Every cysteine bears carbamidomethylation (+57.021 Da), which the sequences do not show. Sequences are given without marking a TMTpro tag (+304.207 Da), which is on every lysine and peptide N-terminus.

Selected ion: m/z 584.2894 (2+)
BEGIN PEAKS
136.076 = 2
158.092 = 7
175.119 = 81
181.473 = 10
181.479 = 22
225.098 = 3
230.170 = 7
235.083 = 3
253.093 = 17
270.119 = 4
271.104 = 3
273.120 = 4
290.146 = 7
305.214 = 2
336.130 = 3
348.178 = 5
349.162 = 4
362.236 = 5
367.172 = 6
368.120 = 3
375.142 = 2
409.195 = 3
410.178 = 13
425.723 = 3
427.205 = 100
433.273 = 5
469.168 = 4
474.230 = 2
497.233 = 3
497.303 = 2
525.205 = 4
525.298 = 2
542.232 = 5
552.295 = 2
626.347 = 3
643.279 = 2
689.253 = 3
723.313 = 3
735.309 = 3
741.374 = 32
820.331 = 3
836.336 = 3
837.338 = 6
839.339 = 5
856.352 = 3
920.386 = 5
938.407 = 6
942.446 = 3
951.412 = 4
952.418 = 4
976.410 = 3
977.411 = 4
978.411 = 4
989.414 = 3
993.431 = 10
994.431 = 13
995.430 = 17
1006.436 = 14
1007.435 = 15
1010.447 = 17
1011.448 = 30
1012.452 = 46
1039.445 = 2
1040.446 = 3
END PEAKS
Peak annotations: 175.119 y1 +R, 290.146 y2 +D, 427.205 y3 +H, 542.232 y4 +D, 643.279 y5 +T, 362.236 b1 +G, 525.298 b2 +Y, 626.347 b3 +T, 741.374 b4 +D, 497.233 b6^2 +HD, 158.092 y1-NH3, 273.120 y2-NH3, 409.195 y3-H2O, 410.178 y3-NH3, 525.205 y4-NH3, 497.303 a2, 225.098 internal DH-CO, 253.093 internal DH, 368.120 internal DHD, 469.168 internal TDHD, 136.076 imm(Y), 305.214 whole tag
Ranked matches:
- GYTDHDR | firm, 99%
Modifications: only the fixed ones
Elemental formula: C43[13C]7H75N13[15N]2O17
Theoretical neutral mass: 1166.5641 Da
Precursor mass error: +0.1 ppm
Intensity explained: 50%
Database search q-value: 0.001

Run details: The study covers Homo sapiens and Mus musculus. Sample details: run type: fraction series; material: hippocampus; tmt channels: wild type and Crbn knockout mice (4 each); fraction: 7. Protease for the digest: trypsin. The peptide ions were fragmented by HCD; the mass spectrometer was Orbitrap Eclipse.